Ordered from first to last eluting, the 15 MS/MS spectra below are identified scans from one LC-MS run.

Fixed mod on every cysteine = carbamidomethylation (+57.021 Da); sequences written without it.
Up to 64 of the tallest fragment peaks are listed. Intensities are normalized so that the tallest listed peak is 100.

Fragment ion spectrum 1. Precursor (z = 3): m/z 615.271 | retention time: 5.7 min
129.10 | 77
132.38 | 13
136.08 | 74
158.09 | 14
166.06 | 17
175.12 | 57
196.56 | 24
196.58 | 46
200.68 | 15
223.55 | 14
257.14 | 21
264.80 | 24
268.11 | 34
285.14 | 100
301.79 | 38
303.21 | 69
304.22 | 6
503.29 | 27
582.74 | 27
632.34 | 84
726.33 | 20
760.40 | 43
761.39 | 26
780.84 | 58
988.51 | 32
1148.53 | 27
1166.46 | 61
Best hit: FHCDHCGGLQEAEKR, probability 90%
Identified fragments: b2 at 285.14, y5 at 632.34, y2 at 303.21, y1 at 175.12, y6 at 760.40, y4 at 503.29, a2 at 257.14, y1-NH3 at 158.09

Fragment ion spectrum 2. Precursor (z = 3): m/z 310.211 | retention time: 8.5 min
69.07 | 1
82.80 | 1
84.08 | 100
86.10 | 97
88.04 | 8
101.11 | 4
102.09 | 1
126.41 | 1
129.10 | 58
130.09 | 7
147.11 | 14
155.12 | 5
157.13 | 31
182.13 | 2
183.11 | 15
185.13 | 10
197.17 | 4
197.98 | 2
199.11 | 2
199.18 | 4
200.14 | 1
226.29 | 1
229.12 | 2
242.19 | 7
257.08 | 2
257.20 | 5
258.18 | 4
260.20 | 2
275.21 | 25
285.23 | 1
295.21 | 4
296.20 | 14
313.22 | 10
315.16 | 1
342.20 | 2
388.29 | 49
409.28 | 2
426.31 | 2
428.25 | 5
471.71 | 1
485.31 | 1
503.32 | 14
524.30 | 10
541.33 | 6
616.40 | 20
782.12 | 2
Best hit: KAILDLKK, probability 99%
Identified fragments: imm K-NH3 at 84.08, imm L/I at 86.10, y1-H2O at 129.10, y3 at 388.29, int AI-CO at 157.13, y2 at 275.21, y5 at 616.40, b2-NH3 at 183.11, y1 at 147.11, y4 at 503.32, b3-NH3 at 296.20, b5-NH3 at 524.30, b3 at 313.22, int AI at 185.13, imm D at 88.04, int LK at 242.19, y1-NH3 at 130.09, b5 at 541.33, y2-H2O at 257.20, y2-NH3 at 258.18, b3-H2O at 295.21, a1 at 101.11, int ILD at 342.20, b4 at 426.31, b4-NH3 at 409.28, int LD at 229.12, b2-H2O at 182.13, y4-H2O at 485.31, b2 at 200.14, a3 at 285.23

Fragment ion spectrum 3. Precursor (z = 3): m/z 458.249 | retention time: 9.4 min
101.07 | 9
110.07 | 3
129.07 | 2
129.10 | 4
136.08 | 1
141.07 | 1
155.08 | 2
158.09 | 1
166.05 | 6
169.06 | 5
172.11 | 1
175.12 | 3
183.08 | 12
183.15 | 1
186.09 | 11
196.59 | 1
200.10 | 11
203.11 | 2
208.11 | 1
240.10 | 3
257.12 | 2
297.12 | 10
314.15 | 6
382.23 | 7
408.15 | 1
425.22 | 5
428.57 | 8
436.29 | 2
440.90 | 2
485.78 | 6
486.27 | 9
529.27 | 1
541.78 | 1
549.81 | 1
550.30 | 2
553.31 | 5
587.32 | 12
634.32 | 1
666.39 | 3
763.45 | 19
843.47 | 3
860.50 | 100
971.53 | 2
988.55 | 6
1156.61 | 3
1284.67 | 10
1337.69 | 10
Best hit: AQGQQPPLKSYR, probability 99%
Identified fragments: y7 at 860.50, y6 at 763.45, y10^2+ at 587.32, b2-NH3 at 183.08, int QG at 186.09, b2 at 200.10, y11-NH3 at 1284.67, y8-NH3^2+ at 486.27, y6^2+ at 382.23, y8 at 988.55, int QGQ at 314.15, y8-H2O^2+ at 485.78, y4 at 553.31, b3-NH3 at 240.10, y1 at 175.12, y10-NH3 at 1156.61, y5 at 666.39, y7-NH3 at 843.47, y9-NH3^2+ at 550.30, y8-NH3 at 971.53, b3 at 257.12, int PPLK at 436.29, a2 at 172.11, imm Y at 136.08, y1-NH3 at 158.09, y9-H2O^2+ at 549.81

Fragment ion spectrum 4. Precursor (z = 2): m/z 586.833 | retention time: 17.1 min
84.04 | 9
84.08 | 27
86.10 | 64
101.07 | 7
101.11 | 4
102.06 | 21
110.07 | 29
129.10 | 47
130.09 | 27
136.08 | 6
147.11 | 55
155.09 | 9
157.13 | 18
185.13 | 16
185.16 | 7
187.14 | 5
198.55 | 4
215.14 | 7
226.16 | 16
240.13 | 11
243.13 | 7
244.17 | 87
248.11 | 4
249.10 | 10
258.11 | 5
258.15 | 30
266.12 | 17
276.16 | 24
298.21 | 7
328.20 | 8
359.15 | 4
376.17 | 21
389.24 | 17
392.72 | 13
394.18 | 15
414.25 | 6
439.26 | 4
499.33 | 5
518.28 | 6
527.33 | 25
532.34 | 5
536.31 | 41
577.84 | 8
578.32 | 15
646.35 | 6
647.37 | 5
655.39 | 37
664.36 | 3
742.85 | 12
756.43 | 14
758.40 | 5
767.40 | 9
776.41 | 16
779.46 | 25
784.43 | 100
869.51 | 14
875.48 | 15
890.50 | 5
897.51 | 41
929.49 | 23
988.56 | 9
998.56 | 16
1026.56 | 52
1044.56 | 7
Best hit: RVTGIQELEK, probability 99%
Identified fragments: b7 at 784.43, imm L/I at 86.10, y1 at 147.11, b9 at 1026.56, y1-H2O at 129.10, b8 at 897.51, b6 at 655.39, y2-H2O at 258.15, y1-NH3 at 130.09, imm K-NH3 at 84.08, b5 at 527.33, y2 at 276.16, imm E at 102.06, y3 at 389.24, y9-H2O at 998.56, precursor-NH3^2+ at 578.32, a7 at 756.43, b7^2+ at 392.72, b7-NH3 at 767.40, precursor-H2O^2+ at 577.84, b6^2+ at 328.20, imm Q at 101.07, int EL-CO at 215.14, int EL at 243.13, b4 at 414.25, y5 at 646.35, y4 at 518.28, a5 at 499.33, int QE at 258.11, imm K at 101.11

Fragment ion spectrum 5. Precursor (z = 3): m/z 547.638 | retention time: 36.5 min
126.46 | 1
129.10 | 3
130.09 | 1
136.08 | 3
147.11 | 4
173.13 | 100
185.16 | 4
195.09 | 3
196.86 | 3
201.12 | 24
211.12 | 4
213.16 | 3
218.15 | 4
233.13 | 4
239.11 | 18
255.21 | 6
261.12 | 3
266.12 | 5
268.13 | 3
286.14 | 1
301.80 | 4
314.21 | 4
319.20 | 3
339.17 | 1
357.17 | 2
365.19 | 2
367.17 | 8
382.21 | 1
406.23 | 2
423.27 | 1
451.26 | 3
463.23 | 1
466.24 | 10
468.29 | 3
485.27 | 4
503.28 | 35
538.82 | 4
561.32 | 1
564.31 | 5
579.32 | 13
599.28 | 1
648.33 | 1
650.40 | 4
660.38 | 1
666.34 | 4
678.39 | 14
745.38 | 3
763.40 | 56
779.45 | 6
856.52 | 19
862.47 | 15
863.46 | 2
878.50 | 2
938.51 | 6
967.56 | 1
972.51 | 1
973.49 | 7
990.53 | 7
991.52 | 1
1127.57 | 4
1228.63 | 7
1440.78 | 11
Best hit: SILVTHQVPYPSTAK, probability 99%
Identified fragments: a2 at 173.13, y7 at 763.40, y5 at 503.28, b2 at 201.12, int TH at 239.11, y8 at 862.47, y13 at 1440.78, int VTHQ at 466.24, int THQ at 367.17, y9-NH3 at 973.49, y11 at 1228.63, y9 at 990.53, b7 at 779.45, y10^2+ at 564.31, int HQ at 266.12, int PY-CO at 233.13, int LV-CO at 185.16, y6 at 666.34, b3 at 314.21, int TH-CO at 211.12, y2 at 218.15, y5-H2O at 485.27, y10 at 1127.57, y1 at 147.11, y1-H2O at 129.10, int PY at 261.12, imm Y at 136.08, y3 at 319.20, int LV at 213.16, int LVTH at 451.26, y7-H2O at 745.38, int PST-H2O at 268.13, int PSTA at 357.17, b8 at 878.50, y4 at 406.23, int HQV at 365.19, y1-NH3 at 130.09, y6-H2O at 648.33, y9-H2O at 972.51, int PST at 286.14, y7^2+ at 382.21

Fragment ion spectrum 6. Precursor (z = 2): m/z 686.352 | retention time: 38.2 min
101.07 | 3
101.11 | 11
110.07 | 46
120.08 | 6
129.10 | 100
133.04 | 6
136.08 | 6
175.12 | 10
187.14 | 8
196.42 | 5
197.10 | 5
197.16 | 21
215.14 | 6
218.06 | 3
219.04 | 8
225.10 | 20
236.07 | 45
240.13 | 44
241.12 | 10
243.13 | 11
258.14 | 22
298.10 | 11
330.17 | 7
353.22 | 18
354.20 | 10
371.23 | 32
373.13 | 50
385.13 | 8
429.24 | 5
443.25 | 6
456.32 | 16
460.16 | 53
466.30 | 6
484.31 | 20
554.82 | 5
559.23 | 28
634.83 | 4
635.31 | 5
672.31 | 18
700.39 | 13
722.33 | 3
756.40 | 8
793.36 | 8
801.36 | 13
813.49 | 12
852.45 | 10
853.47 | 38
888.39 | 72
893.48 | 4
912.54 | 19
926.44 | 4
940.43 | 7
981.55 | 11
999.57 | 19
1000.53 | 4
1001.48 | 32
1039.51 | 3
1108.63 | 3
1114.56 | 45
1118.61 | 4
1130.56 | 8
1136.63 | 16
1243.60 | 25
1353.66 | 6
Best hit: KELISEIVSHCG, probability 99%
Identified fragments: y8 at 888.39, y4 at 460.16, y3 at 373.13, imm H at 110.07, y2 at 236.07, y10 at 1114.56, b2-H2O at 240.13, b3 at 371.23, y9 at 1001.48, y5 at 559.23, y11 at 1243.60, b2 at 258.14, b4 at 484.31, int SH at 225.10, b9 at 999.57, b8 at 912.54, b3-H2O at 353.22, y6 at 672.31, b10 at 1136.63, a4 at 456.32, y7 at 801.36, b6 at 700.39, b9-H2O at 981.55, int HC at 298.10, a1 at 101.11, int EL at 243.13, b3-NH3 at 354.20, b2-NH3 at 241.12, int SHC at 385.13, int ISE at 330.17, int ELIS at 443.25, imm C(cam) at 133.04, int EL-CO at 215.14, b4-H2O at 466.30, int SH-CO at 197.10, int SEIV at 429.24, b10-H2O at 1118.61, a10 at 1108.63, y2-H2O at 218.06

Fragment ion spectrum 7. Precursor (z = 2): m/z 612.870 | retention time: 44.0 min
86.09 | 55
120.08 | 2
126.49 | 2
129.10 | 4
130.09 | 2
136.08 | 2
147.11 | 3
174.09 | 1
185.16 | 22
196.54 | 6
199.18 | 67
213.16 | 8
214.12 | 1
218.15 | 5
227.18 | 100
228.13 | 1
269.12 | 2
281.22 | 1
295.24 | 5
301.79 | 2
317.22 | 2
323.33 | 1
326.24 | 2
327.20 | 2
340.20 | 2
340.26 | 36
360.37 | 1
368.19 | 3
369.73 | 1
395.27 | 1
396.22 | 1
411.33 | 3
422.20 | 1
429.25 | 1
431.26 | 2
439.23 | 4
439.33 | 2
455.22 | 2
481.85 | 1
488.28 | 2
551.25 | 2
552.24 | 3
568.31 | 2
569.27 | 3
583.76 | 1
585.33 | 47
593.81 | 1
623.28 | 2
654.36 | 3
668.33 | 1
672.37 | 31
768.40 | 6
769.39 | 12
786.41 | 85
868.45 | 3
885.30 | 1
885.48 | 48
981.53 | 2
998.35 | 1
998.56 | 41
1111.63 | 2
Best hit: LLLVNSPGNVAK, probability 99%
Identified fragments: b2 at 227.18, y8 at 786.41, a2 at 199.18, imm L/I at 86.09, y9 at 885.48, y6 at 585.33, y10 at 998.56, b3 at 340.26, y7 at 672.37, int LV-CO at 185.16, y8-NH3 at 769.39, int LV at 213.16, y8-H2O at 768.40, y2 at 218.15, y1-H2O at 129.10, int PGNVA at 439.23, y9-NH3 at 868.45, y1 at 147.11, a4 at 411.33, y7-H2O at 654.36, int PGNV at 368.19, y10-NH3 at 981.53, y4 at 431.26, int PGN at 269.12, y6-NH3 at 568.31, int LVN at 327.20, y5 at 488.28, int LLV at 326.24, y3 at 317.22, y1-NH3 at 130.09, b4 at 439.33, int VN at 214.12

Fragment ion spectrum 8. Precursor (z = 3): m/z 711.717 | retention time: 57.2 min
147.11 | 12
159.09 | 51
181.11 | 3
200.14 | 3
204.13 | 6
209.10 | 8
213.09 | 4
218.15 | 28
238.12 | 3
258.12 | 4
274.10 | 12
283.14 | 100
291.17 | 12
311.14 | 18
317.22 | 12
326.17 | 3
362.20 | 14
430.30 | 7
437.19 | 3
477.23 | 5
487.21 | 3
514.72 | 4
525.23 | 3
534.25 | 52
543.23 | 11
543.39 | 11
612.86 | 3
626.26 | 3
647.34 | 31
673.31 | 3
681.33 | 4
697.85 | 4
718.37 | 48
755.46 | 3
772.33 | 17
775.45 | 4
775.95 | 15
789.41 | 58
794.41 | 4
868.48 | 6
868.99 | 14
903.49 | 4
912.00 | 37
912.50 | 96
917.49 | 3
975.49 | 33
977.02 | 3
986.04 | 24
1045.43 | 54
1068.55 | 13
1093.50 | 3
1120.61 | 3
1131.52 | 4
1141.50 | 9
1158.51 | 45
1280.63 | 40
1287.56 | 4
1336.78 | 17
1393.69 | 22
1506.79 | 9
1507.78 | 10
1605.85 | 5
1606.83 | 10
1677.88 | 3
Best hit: YFSGENVIRPTNPDILVAK, probability 99%
Identified fragments: a2 at 283.14, y17^2+ at 912.00, y2 at 218.15, b2 at 311.14, y12 at 1336.78, y1 at 147.11, y3 at 317.22, int SGE at 274.10, y5 at 543.39, y4 at 430.30, y16^2+ at 868.48, y14^2+ at 775.45, b12-NH3^2+ at 681.33, y17-NH3^2+ at 903.49, int PDI at 326.17, y7 at 755.46, y18-NH3^2+ at 977.02, int PTNPD at 525.23, y2-H2O at 200.14
Probable co-eluting peptide: HAYGNTQTGDLWAALGDASGK/3 at m/z 711.67, with y2 at 204.13, b2 at 209.10, y3 at 291.17, y4 at 362.20, y5 at 477.23, y6 at 534.25, b5 at 543.23, y7 at 647.34, y8 at 718.37, b7 at 772.33, y9 at 789.41, y10 at 975.49, b10 at 1045.43, b11 at 1158.51

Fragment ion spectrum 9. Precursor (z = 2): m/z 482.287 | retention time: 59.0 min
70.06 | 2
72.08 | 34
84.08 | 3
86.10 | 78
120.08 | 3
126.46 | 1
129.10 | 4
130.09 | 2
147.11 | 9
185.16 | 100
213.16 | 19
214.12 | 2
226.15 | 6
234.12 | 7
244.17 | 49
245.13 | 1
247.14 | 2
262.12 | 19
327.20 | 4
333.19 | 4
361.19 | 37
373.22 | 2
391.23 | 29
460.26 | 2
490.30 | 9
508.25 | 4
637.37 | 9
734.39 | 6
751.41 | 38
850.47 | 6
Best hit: LVNFVFPK, probability 99%
Identified fragments: a2 at 185.16, imm L/I at 86.10, y2 at 244.17, y6 at 751.41, int VNF at 361.19, imm V at 72.08, y3 at 391.23, b2 at 213.16, int NF at 262.12, y4 at 490.30, y5 at 637.37, y1 at 147.11, int NF-CO at 234.12, y2-H2O at 226.15, y6-NH3 at 734.39, int NFVF at 508.25, y1-H2O at 129.10, b3 at 327.20, imm F at 120.08, imm K-NH3 at 84.08, int FV at 247.14, imm P at 70.06, y1-NH3 at 130.09, int VN at 214.12, y3-H2O at 373.22, int VNFV at 460.26, int FP at 245.13

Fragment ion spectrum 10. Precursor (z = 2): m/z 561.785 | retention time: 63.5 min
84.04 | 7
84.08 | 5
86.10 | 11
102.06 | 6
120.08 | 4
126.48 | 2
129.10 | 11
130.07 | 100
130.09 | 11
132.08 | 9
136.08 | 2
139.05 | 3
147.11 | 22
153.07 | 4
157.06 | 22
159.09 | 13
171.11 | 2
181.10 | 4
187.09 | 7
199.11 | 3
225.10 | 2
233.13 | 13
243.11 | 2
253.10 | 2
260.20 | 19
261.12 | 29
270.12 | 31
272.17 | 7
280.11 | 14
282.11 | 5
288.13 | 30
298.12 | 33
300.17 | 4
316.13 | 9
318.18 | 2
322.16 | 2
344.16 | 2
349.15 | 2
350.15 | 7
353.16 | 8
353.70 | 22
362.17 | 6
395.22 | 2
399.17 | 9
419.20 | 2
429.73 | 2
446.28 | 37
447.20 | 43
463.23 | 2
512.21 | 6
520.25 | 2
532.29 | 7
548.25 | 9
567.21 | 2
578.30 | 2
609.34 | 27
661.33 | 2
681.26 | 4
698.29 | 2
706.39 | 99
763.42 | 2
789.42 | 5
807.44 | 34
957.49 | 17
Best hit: EWTPYWLK, probability 99%
Identified fragments: y5 at 706.39, int PYW at 447.20, y3 at 446.28, y6 at 807.44, b2-H2O at 298.12, a2 at 288.13, int PY at 261.12, y4 at 609.34, y5^2+ at 353.70, y1 at 147.11, y2 at 260.20, int PY-CO at 233.13, imm W at 159.09, imm L/I at 86.10, y1-NH3 at 130.09, y1-H2O at 129.10, int WTPY at 548.25, b2 at 316.13, b3-H2O at 399.17, int WL-CO at 272.17, int YW at 350.15, imm E-H2O at 84.04, int TPY at 362.17, a1 at 102.06, imm K-NH3 at 84.08, y6-H2O at 789.42, int WL at 300.17, int TP-H2O at 181.10, int TP at 199.11, imm Y at 136.08, int YW-CO at 322.16, int TPY-H2O at 344.16, int YWL at 463.23, y6-H2O^2+ at 395.22, int TP-CO at 171.11

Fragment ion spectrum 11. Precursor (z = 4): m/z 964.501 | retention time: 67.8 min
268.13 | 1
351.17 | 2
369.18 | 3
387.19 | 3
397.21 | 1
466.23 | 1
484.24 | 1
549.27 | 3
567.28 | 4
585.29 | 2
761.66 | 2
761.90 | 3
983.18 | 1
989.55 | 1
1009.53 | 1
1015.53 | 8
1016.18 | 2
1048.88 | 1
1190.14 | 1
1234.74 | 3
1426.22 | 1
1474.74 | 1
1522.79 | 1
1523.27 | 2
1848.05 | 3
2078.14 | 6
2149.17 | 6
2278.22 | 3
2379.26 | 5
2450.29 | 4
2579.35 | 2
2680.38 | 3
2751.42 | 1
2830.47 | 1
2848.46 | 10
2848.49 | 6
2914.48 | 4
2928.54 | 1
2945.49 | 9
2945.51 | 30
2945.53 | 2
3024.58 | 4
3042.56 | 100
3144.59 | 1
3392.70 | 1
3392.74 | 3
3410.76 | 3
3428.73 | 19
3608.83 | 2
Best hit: DIPTPTSTPPPATEATEATEALVQSDNRPRPLVSPAK, probability 90%
Identified fragments: y29 at 3042.56, y33 at 3428.73, y19 at 2078.14, y20 at 2149.17, y27 at 2848.49, y22 at 2379.26, y23 at 2450.29, y29-H2O at 3024.58, int PPATEA at 567.28, y25 at 2680.38, int TPTS at 387.19, y11 at 1234.74, y21 at 2278.22, y17 at 1848.05, y33-H2O at 3410.76, y24 at 2579.35, int PTPTST at 585.29, y28 at 2945.53, y35-H2O at 3608.83, y26 at 2751.42, y22^2+ at 1190.14, y28-NH3 at 2928.54, int PTPTS at 484.24, int PTPT at 397.21, y27-H2O at 2830.47, b30 at 3144.59

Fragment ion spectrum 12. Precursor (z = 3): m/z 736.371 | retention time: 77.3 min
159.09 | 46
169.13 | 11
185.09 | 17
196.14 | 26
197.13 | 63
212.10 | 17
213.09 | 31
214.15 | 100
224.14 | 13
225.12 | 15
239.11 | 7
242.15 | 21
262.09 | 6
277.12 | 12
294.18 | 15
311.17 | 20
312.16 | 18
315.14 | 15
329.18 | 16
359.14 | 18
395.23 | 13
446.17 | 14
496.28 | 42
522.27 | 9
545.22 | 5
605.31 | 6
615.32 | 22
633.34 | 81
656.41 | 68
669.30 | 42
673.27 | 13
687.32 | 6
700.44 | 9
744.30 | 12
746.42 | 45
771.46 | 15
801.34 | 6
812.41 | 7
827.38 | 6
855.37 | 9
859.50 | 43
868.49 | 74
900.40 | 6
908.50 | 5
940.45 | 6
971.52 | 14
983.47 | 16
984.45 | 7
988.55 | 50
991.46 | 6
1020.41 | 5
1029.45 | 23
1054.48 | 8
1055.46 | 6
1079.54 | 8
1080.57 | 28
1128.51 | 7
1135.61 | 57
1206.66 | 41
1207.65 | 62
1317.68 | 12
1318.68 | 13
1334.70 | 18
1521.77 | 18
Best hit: QISPNM(+15.99)WQAFELIHTTFK, probability 99%
Identified fragments: a2 at 214.15, y5 at 633.34, y9 at 1135.61, y8 at 988.55, imm W at 159.09, y6 at 746.42, y7 at 859.50, b6-H2O at 669.30, y4 at 496.28, y10 at 1206.66, y5-H2O at 615.32, b2 at 242.15, b3-H2O at 311.17, y11 at 1334.70, int PNM(+15.99) at 359.14, b3-NH3 at 312.16, int PN at 212.10, int SP at 185.09, y16^2+ at 983.47, b3 at 329.18, int WQ at 315.14, b2-NH3 at 225.12, y2 at 294.18, y8-NH3 at 971.52, int SPNM(+15.99) at 446.17, b2-H2O at 224.14, y3 at 395.23, int PNM(+15.99)WQ at 673.27, y11-NH3 M+1 at 1318.68, int FE at 277.12, y11-NH3 at 1317.68, b7-H2O at 855.37, b5-H2O at 522.27, b9-H2O at 1054.48, int HT at 239.11, b6 at 687.32, b9-NH3 at 1055.46, int NM(+15.99) at 262.09, int PNM(+15.99)W at 545.22

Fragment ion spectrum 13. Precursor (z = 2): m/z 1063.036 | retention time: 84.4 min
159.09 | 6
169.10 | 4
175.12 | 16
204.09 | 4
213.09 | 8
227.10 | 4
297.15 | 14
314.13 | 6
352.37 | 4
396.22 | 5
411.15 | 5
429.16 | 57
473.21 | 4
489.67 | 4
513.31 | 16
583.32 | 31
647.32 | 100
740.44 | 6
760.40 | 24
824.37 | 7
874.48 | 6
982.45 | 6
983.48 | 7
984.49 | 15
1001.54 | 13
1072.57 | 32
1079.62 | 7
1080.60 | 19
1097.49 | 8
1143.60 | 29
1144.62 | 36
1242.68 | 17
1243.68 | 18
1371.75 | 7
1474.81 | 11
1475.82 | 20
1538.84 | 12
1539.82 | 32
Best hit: SAPDTDPAQVAAQIIPM(+15.99)LDR, probability 90%
Identified fragments: y5 at 647.32, int PDTD at 429.16, y9 at 1072.57, y5-CH4SO at 583.32, y10 at 1143.60, y6 at 760.40, y11 M+1 at 1243.68, y11 at 1242.68, y1 at 175.12, y8-NH3 at 984.49, int PAQ at 297.15, y8 at 1001.54, y14 at 1538.84, int PD at 213.09, y10-CH4SO at 1079.62, int PDT at 314.13, b10 at 982.45, int PAQV at 396.22, int AP at 169.10

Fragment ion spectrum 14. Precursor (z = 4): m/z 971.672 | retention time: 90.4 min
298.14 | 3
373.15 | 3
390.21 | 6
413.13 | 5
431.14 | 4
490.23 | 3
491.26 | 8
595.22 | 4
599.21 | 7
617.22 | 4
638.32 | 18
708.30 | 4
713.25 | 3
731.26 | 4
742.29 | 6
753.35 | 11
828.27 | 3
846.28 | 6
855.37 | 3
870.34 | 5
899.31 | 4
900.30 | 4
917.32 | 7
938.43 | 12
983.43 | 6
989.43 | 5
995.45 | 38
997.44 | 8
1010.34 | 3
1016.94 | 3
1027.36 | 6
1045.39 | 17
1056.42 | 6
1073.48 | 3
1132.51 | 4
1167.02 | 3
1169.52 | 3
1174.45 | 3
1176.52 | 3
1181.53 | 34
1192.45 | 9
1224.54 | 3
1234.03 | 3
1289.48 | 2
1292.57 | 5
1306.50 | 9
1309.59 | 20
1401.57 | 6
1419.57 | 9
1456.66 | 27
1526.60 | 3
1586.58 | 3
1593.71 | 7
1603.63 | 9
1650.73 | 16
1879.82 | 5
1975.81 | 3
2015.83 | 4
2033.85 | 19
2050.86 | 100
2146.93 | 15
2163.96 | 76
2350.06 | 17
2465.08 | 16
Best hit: EDGEWNDAQFNLDSVLGNNDGHFQWGGQDFTGSAR, probability 99%
Identified fragments: y19 at 2050.86, y20 at 2163.96, y10 at 995.45, y11 at 1181.53, y13 at 1456.66, y12 at 1309.59, y19-NH3 at 2033.85, y6 at 638.32, b9 at 1045.39, y22 at 2350.06, y15 at 1650.73, y23 at 2465.08, y20-NH3 at 2146.93, y9 at 938.43, y7 at 753.35, b11 at 1306.50, b10 at 1192.45, b14-H2O at 1603.63, b12 at 1419.57, y18^2+ at 997.44, y5 at 491.26, b5-H2O at 599.21, y14 at 1593.71, b8 at 917.32, y4 at 390.21, b12-H2O at 1401.57, b7 at 846.28, y17 at 1879.82, b4-H2O at 413.13, y12-NH3 at 1292.57, b4 at 431.14, b6 at 731.26, b5 at 617.22, b8-NH3 at 900.30, b8-H2O at 899.31, b10-H2O at 1174.45, y20-H2O^2+ at 1073.48, y22-NH3^2+ at 1167.02, y19-H2O^2+ at 1016.94, int FNLD at 490.23, int GEW at 373.15, b6-H2O at 713.25, b11-NH3 at 1289.48

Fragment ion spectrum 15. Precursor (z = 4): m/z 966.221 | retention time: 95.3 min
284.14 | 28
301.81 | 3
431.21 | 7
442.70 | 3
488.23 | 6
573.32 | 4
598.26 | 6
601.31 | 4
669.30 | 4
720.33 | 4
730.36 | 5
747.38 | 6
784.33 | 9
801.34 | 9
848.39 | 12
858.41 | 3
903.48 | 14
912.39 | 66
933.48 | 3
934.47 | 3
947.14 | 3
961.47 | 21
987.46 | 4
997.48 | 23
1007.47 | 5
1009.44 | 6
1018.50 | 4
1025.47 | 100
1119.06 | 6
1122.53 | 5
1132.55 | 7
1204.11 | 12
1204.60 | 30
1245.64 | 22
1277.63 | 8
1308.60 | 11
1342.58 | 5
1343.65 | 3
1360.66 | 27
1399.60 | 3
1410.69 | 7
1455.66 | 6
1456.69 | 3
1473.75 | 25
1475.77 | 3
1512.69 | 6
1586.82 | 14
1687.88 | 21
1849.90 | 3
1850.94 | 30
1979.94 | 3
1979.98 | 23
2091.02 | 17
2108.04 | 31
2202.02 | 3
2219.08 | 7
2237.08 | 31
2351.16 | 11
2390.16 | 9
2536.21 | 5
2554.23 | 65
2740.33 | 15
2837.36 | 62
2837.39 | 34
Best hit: LM(+15.99)EAHADQIPWFGLEQEYTLLDLNDRPYGWPK, probability 99%
Identified fragments: b9 at 1025.47, b8 at 912.39, y21 at 2554.23, y23 at 2837.39, y18 at 2237.08, y17 at 2108.04, y15 at 1850.94, int PW at 284.14, y11 at 1360.66, y12 at 1473.75, a9 at 997.48, y16 at 1979.98, y10 at 1245.64, y14 at 1687.88, b9-CH4SO at 961.47, y17-NH3 at 2091.02, y22 at 2740.33, y13 at 1586.82, y7 at 903.48, b8-CH4SO at 848.39, b11 at 1308.60, y20-NH3 at 2390.16, b7 at 784.33, y21^2+ at 1277.63, y23-NH3^2+ at 1410.69, y18-H2O at 2219.08, y9 at 1132.55, int PWF at 431.21, b13 at 1512.69, y18^2+ at 1119.06, b12 at 1455.66, b5 at 598.26, y6 at 747.38, int PWFG at 488.23, b10 at 1122.53, y6-NH3 at 730.36, b9-H2O at 1007.47, y8 at 1018.50, b6 at 669.30, int PWFGL at 601.31, b7-CH4SO at 720.33, y11-NH3 at 1343.65

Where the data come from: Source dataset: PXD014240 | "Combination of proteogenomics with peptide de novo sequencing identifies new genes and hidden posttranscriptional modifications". Source species: Sordaria macrospora. Experimental condition: strain: R19027 (wild type); genotype: wild type; genome: PRJNA391581; material: mycelium; time: 7 days; medium: BMM liquid medium; method: trypsin digestion, pH 8. The digestion used trypsin.